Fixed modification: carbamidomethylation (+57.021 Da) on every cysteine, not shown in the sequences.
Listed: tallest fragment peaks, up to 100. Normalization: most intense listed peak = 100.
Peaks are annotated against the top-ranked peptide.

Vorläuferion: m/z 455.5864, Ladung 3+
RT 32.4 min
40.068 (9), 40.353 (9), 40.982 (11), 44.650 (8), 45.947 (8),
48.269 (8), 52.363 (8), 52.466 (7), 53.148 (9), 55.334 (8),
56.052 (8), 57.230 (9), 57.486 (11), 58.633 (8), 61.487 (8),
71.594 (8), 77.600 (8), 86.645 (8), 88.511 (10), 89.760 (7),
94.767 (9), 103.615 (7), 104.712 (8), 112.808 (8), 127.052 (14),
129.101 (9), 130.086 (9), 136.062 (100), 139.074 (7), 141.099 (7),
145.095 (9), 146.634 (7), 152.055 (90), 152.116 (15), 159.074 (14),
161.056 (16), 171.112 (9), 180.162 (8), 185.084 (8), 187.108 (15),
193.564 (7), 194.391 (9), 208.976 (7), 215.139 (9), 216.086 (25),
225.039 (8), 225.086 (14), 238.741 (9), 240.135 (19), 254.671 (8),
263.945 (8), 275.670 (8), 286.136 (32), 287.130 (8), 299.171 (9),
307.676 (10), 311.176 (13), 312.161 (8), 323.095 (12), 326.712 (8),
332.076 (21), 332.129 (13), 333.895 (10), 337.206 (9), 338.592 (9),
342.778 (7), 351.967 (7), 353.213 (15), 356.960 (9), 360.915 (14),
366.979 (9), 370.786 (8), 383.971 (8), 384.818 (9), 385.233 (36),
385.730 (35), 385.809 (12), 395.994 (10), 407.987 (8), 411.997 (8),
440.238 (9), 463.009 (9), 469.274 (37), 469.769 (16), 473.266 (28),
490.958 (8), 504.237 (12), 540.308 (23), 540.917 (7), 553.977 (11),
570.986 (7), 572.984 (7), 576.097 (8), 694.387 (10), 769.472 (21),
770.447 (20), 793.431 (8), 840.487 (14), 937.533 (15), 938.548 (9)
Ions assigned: y3++ = 145.095, y5 = 473.266, y8++ = 385.233, y9 = 840.487, y10 = 937.533, y10++ = 469.274, y12++ = 540.308, b3 = 286.136, y1-H2O = 129.101, y1-NH3 = 130.086, a2 = 159.074
Candidate peptides:
- ADVAAPAPAKSPAAK 90%
Formula: C60H101N17O19
Mass error: -6.3 ppm
Matched intensity: 17%
Bonds covered: 6 of 14
Organism: Chlamydomonas reinhardtii
Neutral mass: 1363.737 Da
Order taken from the database: A1-V3, P8-K10, S11-P12, A13-K15

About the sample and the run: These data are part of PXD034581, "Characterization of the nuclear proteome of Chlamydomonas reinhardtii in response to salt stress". The biological material was derived from Chlamydomonas reinhardtii. Digestion enzyme: trypsin. Which instrument? maXis.